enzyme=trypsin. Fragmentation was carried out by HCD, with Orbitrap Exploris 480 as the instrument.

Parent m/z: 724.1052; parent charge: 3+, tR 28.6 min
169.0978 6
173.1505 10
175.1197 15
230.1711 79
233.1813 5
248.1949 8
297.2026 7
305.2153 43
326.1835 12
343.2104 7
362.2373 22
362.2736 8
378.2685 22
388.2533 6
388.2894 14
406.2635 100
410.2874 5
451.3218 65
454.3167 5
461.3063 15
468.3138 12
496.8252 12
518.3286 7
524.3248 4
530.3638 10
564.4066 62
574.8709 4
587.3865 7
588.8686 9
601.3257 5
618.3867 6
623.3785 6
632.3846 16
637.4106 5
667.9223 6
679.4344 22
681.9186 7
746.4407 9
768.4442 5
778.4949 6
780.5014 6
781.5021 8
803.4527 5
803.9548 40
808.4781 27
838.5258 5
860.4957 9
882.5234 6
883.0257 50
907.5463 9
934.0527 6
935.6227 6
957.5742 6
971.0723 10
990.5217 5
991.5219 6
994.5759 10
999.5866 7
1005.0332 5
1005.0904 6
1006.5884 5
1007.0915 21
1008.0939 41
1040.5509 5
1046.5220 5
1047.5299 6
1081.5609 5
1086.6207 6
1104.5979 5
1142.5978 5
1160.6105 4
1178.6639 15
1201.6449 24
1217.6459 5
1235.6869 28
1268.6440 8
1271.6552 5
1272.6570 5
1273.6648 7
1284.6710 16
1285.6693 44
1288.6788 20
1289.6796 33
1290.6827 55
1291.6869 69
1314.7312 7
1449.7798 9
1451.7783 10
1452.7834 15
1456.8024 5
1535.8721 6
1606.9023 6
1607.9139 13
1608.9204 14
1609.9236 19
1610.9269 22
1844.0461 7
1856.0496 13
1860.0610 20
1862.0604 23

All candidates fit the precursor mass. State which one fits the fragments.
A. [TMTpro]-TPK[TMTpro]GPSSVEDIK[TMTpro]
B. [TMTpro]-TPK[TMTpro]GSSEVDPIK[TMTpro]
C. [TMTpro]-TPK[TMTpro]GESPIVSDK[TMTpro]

It's A: [TMTpro]-TPK[TMTpro]GPSSVEDIK[TMTpro]. Matched b and y ions per candidate: 20 for A, 12 for B and 9 for C.

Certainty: very high, 99%
Peak labels: 406.2635: b1 | 451.3218: y1 | 564.4066: y2 | 883.0257: y11^2 | 305.2153: cleaved tag | 803.9548: b10^2 | 1235.6869: y9 | 808.4781: y4 | 679.4344: y3 | 378.2685: a1 | 632.3846: b7^2 | 1178.6639: y8 | 496.8252: b4^2 | 468.3138: b3^2 | 994.5759: y6 | 907.5463: y5 | 588.8686: b6^2 | 860.4957: b11^2 | 746.4407: b9^2 | 681.9186: b8^2 | 587.3865: internal PK[TMTpro]G | 623.3785: b7-H2O^2 | 1606.9023: b10 | 935.6227: b3